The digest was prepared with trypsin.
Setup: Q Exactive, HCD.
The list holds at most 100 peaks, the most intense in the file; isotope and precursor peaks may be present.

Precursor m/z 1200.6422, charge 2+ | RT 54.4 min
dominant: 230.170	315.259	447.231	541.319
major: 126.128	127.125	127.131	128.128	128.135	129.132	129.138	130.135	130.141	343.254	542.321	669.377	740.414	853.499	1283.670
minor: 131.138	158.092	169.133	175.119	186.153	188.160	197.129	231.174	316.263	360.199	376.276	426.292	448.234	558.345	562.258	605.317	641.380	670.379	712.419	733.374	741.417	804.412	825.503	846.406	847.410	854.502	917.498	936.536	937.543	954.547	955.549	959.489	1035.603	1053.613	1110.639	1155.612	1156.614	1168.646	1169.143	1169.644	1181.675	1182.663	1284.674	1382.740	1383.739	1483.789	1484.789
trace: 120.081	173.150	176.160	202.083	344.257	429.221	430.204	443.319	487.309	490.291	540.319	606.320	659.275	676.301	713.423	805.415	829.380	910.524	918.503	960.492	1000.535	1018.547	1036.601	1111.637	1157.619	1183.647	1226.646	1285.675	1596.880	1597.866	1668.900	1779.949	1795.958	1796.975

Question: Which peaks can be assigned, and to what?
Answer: 175.12 y1 | 360.20 y4 | 447.23 y5 | 562.26 y6 | 676.30 y7 | 846.41 y9 | 959.49 y10 | 1155.61 y12 | 1226.65 y13 | 1283.67 y14 | 1382.74 y15 | 1483.79 y16 | 1596.88 y17 | 1795.96 y19 | 343.25 b1 | 490.29 b2 | 605.32 b3 | 733.37 b4 | 804.41 b5 | 917.50 b6 | 1018.55 b7 | 158.09 y1-17 | 429.22 y5-18 | 430.20 y5-17 | 659.28 y7-17 | 829.38 y9-17 | 426.29 b2-64 | 541.32 b3-64 | 669.38 b4-64 | 740.41 b5-64 | 853.50 b6-64 | 954.55 b7-64 | 1000.54 b7-18 | 1053.61 b8-64 | 1110.64 b9-64 | 1181.68 b10-64 | 315.26 a1 | 1168.65 precursor-64^2 | 169.13 int PV-28 | 197.13 int PV | 202.08 int SGG | 230.17 intact tag | 126.13 tag reporter | 127.13 tag reporter | 127.13 tag reporter | 128.13 tag reporter | 128.14 tag reporter | 129.13 tag reporter | 129.14 tag reporter | 130.14 tag reporter | 130.14 tag reporter | 131.14 tag reporter | 231.17 intact tag+i | 316.26 a1+i | 344.26 b1+i | 448.23 y5+i | 542.32 b3-64+i | 606.32 b3+i | 670.38 b4-64+i | 741.42 b5-64+i | 805.42 b5+i | 847.41 y9+i | 854.50 b6-64+i | 918.50 b6+i | 955.55 b7-64+i | 960.49 y10+i | 1111.64 b9-64+i | 1156.61 y12+i | 1157.62 y12+2i | 1169.14 precursor-64^2+i | 1169.64 precursor-64^2+2i | 1284.67 y14+i | 1285.68 y14+2i | 1383.74 y15+i | 1484.79 y16+i | 1796.98 y19+i

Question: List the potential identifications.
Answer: (tmt)-IM(ox)DQAITVGAPVIGLNDSGGAR
How sure: confident

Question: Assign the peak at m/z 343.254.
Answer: Peak m/z 343.254 -> b1: the first residue (I), charge 1+.